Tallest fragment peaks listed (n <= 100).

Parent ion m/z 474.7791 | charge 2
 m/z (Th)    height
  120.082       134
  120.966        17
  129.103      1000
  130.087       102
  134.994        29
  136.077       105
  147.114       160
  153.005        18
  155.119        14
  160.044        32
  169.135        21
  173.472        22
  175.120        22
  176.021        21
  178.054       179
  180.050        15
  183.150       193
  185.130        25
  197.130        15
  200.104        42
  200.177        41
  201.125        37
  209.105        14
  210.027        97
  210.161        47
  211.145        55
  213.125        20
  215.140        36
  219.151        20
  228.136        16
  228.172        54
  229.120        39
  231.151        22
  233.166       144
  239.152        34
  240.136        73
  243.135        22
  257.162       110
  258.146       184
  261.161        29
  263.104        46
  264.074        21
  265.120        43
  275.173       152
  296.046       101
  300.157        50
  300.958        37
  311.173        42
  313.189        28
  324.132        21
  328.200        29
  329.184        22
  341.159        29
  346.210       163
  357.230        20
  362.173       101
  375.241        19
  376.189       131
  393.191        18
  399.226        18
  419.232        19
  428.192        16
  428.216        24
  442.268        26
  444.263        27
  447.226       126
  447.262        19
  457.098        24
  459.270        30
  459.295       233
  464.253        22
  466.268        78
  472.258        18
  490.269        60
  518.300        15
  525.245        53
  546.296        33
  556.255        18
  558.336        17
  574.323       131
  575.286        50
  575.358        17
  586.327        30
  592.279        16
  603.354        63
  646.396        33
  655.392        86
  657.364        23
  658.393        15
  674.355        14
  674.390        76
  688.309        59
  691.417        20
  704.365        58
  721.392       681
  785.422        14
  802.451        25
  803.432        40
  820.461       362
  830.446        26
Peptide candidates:
  KVFDLAQK 0.99
Intensity explained: 70%; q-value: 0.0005; Order not shown by the fragments: none
Ion assignments:
y1-H2O	129.103
y6	721.392
y7	820.461
y4	459.295
y2-NH3	258.146
y3	346.210
y1	147.114
y2	275.173
imm. F	120.082
y5	574.323
int FDL	376.189
int FDLA	447.226
y2-H2O	257.162
y1-NH3	130.087
int VFD	362.173
prec-NH3(2+)	466.268
b6	674.390
b5	603.354
b4	490.269
y6-NH3	704.365
b2-NH3	211.145
b2	228.172
int DLA	300.157
b2-H2O	210.161
int FD	263.104
int AQ	200.104
a2	200.177
y7-NH3	803.432
int DL	229.120
int DL-CO	201.125
a6	646.396
b5-NH3	586.327
y3-H2O	328.200
int LAQ	313.189
y4-NH3	442.268
int LA	185.130
b7	802.451
int DLAQ	428.216
b6-NH3	657.364
y3-NH3	329.184
b3-H2O	357.230
b3	375.241
b4-H2O	472.258
a5	575.358
b7-NH3	785.422

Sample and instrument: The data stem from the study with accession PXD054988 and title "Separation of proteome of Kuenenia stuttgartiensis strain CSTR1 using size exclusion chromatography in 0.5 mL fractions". The analysed material came from Candidatus Kuenenia stuttgartensis. Proteins were cut into peptides with trypsin. Measured on Orbitrap Fusion (HCD).